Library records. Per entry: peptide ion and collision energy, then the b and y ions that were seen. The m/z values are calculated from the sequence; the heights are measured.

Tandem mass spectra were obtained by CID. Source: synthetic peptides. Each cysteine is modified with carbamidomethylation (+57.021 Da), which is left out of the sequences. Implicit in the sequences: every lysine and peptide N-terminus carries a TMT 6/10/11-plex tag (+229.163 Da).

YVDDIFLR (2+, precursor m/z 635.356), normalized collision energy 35
288.203	1	y2
393.234	8	b1
435.271	3	y3
492.302	5	b2
548.355	100	y4
607.329	50	b3
663.382	44	y5
722.356	98	b4
778.409	5	y6
835.440	19	b5
877.478	10	y7
982.508	20	b6
1095.592	11	b7

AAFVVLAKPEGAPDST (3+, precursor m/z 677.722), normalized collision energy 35
419.177	6	y4
490.214	1	y5
547.236	2	y6
565.798	2	y9++
601.317	1	y10++
618.381	3	b4
629.918	100	b8++
657.859	4	y11++
717.450	2	b5
742.966	5	b10++
771.476	3	b11++
773.331	33	y8
806.995	35	b12++
901.571	1	b7
913.035	2	b14++

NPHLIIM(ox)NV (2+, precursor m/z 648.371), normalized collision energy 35
232.129	2	y2
344.213	8	b1
346.208	12	b4++
379.165	16	y3
402.750	19	b5++
428.241	3	y7++
441.266	1	b2
459.292	27	b6++
492.249	19	y4
532.810	83	b7++
578.325	16	b3
589.831	100	b8++
605.333	7	y5
691.409	25	b4
718.417	5	y6
804.493	60	b5
855.476	1	y7
917.577	43	b6
952.528	7	y8
1064.612	3	b7

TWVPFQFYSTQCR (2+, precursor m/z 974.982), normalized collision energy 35
331.218	8	b1
517.297	27	b2
616.366	41	b3
651.288	4	y5
814.351	5	y6
860.487	3	b5
961.420	4	y7
988.545	3	b6
1089.478	3	y8
1135.614	3	b7
1236.547	3	y9
1298.677	4	b8
1333.599	100	y10
1385.709	2	b9
1432.668	11	y11
1618.747	11	y12
1774.846	2	b12

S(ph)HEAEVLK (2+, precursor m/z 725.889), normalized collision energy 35
359.239	6	y4++
367.657	2	b4++
376.276	68	y1
397.169	28	b1
432.179	4	b5++
459.279	4	y6++
481.713	5	b6++
489.360	46	y2
527.808	8	y7++
534.227	9	b2
538.255	34	b7++
588.428	58	y3
663.270	68	b3
717.471	100	y4
734.307	12	b4
788.508	66	y5
863.350	24	b5
917.551	21	y6
962.418	29	b6
1054.609	59	y7
1075.502	30	b7

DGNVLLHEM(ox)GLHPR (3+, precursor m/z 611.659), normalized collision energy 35
272.172	29	y2
345.197	21	b1
409.231	29	y3
428.211	7	y7++
489.782	57	b7++
496.740	57	y8++
516.262	29	b3
522.315	14	y4
553.282	36	y9++
554.303	93	b8++
579.336	93	y5
615.330	36	b4
627.821	43	b9++
656.332	21	b10++
659.358	14	y11++
712.874	43	b11++
716.380	7	y12++
726.372	50	y6
728.414	100	b5
744.891	36	y13++
781.403	64	b12++
829.930	57	b13++
841.498	100	b6
855.414	43	y7
992.473	29	y8

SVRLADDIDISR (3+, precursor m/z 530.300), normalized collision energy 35
175.119	5	y1
262.151	1	y2
286.690	4	b3++
343.232	1	b4++
375.235	32	y3
378.750	2	b5++
416.271	2	b2
436.264	31	b6++
490.262	6	y4
493.777	53	b7++
509.264	3	y9++
550.319	3	b8++
572.372	1	b3
603.346	19	y5
607.833	100	b9++
664.375	9	b10++
685.456	1	b4
707.891	11	b11++
718.373	28	y6
833.400	3	y7
904.437	1	y8
1017.521	1	y9

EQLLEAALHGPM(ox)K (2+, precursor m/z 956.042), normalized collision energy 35
376.276	25	y1
487.271	12	b2
600.355	25	b3
620.364	25	y3
677.385	88	y4
713.440	38	b4
814.444	62	y5
842.482	62	b5
913.519	62	b6
927.528	38	y6
984.556	100	b7
998.565	12	y7
1069.603	38	y8
1097.640	100	b8
1198.645	12	y9
1234.699	88	b9
1291.721	38	b10
1311.729	12	y10